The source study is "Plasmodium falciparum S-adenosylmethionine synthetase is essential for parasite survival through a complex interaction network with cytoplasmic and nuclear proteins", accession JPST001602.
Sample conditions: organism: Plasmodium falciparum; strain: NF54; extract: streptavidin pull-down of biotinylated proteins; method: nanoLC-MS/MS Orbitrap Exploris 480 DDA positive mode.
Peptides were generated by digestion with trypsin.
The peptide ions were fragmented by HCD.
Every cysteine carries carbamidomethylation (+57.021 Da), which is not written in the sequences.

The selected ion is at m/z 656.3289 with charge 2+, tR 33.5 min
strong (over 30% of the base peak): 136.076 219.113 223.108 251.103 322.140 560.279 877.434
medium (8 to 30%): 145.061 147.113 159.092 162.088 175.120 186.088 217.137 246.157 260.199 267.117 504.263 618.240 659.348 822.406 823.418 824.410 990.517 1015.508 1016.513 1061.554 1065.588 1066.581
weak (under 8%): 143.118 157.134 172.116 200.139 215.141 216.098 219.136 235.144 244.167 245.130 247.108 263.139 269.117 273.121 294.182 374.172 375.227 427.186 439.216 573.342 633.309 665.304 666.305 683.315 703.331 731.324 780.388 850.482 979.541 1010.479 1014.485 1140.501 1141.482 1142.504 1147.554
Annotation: y1 = 147.113, y2 = 260.199, y3 = 375.227, y4 = 504.263, y5 = 633.309, y6 = 780.388, y7 = 877.434, y7 2+ = 439.216, y8 = 990.517, y9 = 1061.554, b2 = 251.103, b3 = 322.140, a2 = 223.108, int. PF = 245.130, int. PFE = 374.172, int. PFEED = 618.240, int. PFEEDI = 731.324, immonium Y = 136.076
Candidate: SYALPFEEDIK
Probability correct: 99%
Other contenders: none in contention
Modified residues: none
Elemental formula: C61H90N12O20
Theoretical neutral mass: 1310.6394 Da
Precursor mass error: +2.9 ppm
Bonds covered: 9 of 10
Peptide ends: one end was not made by the enzyme
Order not fixed by the main ion series: S1-Y2